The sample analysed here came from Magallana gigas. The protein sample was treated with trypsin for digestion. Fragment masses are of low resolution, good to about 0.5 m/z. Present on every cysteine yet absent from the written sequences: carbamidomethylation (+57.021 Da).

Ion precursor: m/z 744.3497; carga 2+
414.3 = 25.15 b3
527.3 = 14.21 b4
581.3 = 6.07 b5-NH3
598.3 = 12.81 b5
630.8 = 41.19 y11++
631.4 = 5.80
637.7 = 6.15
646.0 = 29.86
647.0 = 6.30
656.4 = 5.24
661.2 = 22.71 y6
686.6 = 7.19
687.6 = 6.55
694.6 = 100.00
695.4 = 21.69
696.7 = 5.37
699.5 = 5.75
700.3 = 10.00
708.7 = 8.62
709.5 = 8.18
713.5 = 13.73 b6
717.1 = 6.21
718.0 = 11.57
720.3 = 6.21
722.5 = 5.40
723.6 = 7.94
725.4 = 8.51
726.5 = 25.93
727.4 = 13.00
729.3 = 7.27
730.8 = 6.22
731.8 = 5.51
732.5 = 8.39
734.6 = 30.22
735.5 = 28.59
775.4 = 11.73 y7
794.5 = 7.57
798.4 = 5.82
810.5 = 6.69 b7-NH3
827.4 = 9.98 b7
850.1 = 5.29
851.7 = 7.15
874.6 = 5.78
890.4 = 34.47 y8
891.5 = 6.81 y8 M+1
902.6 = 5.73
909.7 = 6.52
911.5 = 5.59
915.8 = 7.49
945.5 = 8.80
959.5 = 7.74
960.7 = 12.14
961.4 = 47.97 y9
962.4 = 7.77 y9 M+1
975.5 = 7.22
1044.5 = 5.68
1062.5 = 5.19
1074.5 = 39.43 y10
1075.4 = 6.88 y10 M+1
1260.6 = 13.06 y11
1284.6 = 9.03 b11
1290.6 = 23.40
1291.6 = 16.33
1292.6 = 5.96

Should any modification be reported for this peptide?
None.

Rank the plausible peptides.
NLWLADNPCAEGK
Certainty: 0.99

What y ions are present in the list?
y6, y7, y8, y9, y10 and y11.

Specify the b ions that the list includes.
b3, b4, b5, b6, b7 and b11.

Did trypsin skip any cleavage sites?
The peptide contains none.